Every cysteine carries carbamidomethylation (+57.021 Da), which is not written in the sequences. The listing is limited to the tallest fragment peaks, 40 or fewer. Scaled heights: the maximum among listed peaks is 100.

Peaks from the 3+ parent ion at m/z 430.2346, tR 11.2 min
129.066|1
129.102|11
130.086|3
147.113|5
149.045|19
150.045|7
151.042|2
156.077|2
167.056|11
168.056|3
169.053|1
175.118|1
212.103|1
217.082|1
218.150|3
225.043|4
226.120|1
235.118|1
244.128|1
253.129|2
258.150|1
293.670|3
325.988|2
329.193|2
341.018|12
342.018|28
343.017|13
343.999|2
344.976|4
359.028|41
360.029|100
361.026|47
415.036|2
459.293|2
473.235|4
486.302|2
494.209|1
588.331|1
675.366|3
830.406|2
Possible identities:
1. RKEEASELQAK - 0.90
Mods: none
Chemical formula: C53H93N17O20
Theoretical neutral mass: 1287.6783 Da
Backbone bonds with an ion: 5 of 10
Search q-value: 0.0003
Protein: Eukaryotic translation initiation factor 3 subunit A (TIF32, A0ABP0D855)
Position in protein: 633-643
Neutral mass: 1287.682 Da
Order not shown by the fragments: R1-A5, L8-Q9
What each peak is:
m/z 129.102: y1-H2O+
m/z 130.086: y1-NH3+
m/z 147.113: y1+
m/z 218.150: y2+
m/z 459.293: y4+
m/z 588.331: y5+
m/z 675.366: y6+
m/z 830.406: b7+

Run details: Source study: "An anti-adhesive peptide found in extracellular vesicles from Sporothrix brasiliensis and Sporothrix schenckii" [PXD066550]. Source organism: Sporothrix sp. Cleaved with trypsin. Instrument and fragmentation method: Orbitrap Exploris 480, HCD.